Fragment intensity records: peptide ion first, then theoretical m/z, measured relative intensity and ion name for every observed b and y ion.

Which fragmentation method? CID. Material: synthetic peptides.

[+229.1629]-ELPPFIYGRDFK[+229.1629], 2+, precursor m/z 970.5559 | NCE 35
359.213	28	b_1
376.276	5	y_1
472.297	38	b_2
523.344	36	y_2
569.350	5	b_3
638.371	4	y_3
651.874	1	b_9++
686.385	5	y_9++
709.388	14	b_10++
734.911	54	y_10++
782.922	6	b_11++
791.453	63	y_11++
813.471	7	b_5
851.494	7	y_5
926.555	15	b_6
1014.557	12	y_6
1089.618	4	b_7
1127.641	4	y_7
1146.640	1	b_8
1274.709	2	y_8
1302.741	3	b_9
1371.762	17	y_9
1417.768	47	b_10
1468.815	100	y_10
1564.836	7	b_11
1581.899	13	y_11

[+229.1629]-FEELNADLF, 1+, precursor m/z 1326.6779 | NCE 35
506.281	16	b_2
635.324	28	b_3
748.408	22	b_4
862.451	28	b_5
933.488	25	b_6
950.447	3	y_8
1048.515	100	b_7
1161.599	38	b_8

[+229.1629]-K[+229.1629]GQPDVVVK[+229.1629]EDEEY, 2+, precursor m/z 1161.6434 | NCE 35
570.785	1	y_7++
587.428	9	b_1
620.319	1	y_8++
644.450	4	b_2
772.508	22	b_3
775.893	2	y_11++
820.029	15	b_9++
884.550	16	b_10++
942.064	100	b_11++
984.588	42	b_5
1006.585	26	b_12++
1041.494	13	y_6
1071.106	28	b_13++
1083.656	21	b_6
1140.562	9	y_7
1182.725	11	b_7
1239.631	5	y_8
1281.793	11	b_8
1338.699	21	y_9
1550.779	17	y_11
1678.837	2	y_12
1735.859	5	y_13

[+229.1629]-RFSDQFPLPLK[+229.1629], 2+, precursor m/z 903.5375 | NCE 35
376.276	18	y_1
386.271	4	b_1
489.360	2	y_2
505.766	2	b_6++
533.340	1	b_2
554.293	1	b_7++
586.413	46	y_3
610.835	1	b_8++
620.372	3	b_3
637.371	4	y_9++
659.361	2	b_9++
699.497	3	y_4
715.903	4	b_10++
735.399	100	b_4
796.549	26	y_5
863.457	10	b_5
943.618	8	y_6
1010.526	10	b_6
1071.676	34	y_7
1107.578	2	b_7
1186.703	2	y_8
1220.662	22	b_8
1273.735	2	y_9
1420.804	4	y_10
1430.799	10	b_10

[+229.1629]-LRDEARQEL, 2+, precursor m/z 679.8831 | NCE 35
343.254	2	b_1
372.216	1	b_4++
485.785	15	b_6++
499.355	5	b_2
545.304	1	y_4
549.815	11	b_7++
614.382	100	b_3
616.341	34	y_5
743.425	16	b_4
745.384	30	y_6
814.462	1	b_5
860.411	10	y_7
970.563	2	b_6

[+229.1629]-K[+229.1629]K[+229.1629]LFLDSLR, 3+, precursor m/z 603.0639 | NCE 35
175.119	4	y_1
288.203	2	y_2
375.235	29	y_3
375.711	5	y_6++
432.253	1	y_7++
472.847	4	b_2++
490.262	2	y_4
529.389	8	b_3++
587.428	5	b_1
659.465	6	b_5++
716.978	100	b_6++
750.414	3	y_6
760.494	14	b_7++
817.036	20	b_8++
863.499	3	y_7

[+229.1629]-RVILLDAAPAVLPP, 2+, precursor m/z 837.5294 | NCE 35
326.207	1	y_3
541.350	2	b_8++
589.877	1	b_9++
593.366	1	y_6
625.395	12	b_10++
664.403	1	y_7
674.929	45	b_11++
711.508	1	b_4
731.471	100	b_12++
735.440	2	y_8
779.998	25	b_13++
824.592	1	b_5
939.619	9	b_6
1010.656	2	b_7
1081.693	8	b_8
1249.783	1	b_10
1348.851	6	b_11
1461.935	43	b_12